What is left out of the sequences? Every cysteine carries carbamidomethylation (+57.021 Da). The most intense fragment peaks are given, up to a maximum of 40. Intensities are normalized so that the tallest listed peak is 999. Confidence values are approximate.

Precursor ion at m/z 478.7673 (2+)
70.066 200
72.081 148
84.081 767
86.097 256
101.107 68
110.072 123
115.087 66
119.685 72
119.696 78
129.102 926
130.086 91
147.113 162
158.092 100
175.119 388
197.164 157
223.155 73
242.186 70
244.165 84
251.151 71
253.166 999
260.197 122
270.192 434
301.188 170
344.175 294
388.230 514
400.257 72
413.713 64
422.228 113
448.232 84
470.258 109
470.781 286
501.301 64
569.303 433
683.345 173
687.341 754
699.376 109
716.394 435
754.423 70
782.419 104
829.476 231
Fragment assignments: 70.07 (immonium P); 72.08 (immonium V); 86.10 (immonium L/I); 158.09 (y1-NH3); 175.12 (y1); 253.17 (b2-NH3); 270.19 (b2); 344.18 (y6++); 388.23 (y3); 413.71 (y7-NH3++); 422.23 (y7++); 470.26 (parent-NH3++); 569.30 (b5); 683.35 (b6); 687.34 (y6); 754.42 (a7); 782.42 (b7)
First choice: LRPSDNVR
Confidence in the match: very high
Modified residues: none; Theoretical neutral mass: 955.5199 Da; Error: +0.1 ppm; Bond coverage: 5 of 7; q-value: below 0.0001; Source protein: non-specific serine/threonine protein kinase (Obscn, J9JIB2); Residues: 88-95; Taxon: Mus musculus; Precursor neutral mass: 955.520 Da; Order not fixed by the main ion series: P3-D5
Apparently also in the isolation window: KLSQTVGPK (2+), giving 147.11 (y1); 242.19 (b2); 244.17 (y2); 301.19 (y3); 400.26 (y4); 501.30 (y5); 716.39 (y7); 829.48 (y8)

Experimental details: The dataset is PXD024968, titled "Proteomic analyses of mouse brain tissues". The origin of the sample is Mus musculus. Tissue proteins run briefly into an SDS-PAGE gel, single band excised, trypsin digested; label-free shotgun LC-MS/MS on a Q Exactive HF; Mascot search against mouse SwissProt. enzyme=trypsin. Acquisition details: instrument Q Exactive HF, fragmentation HCD.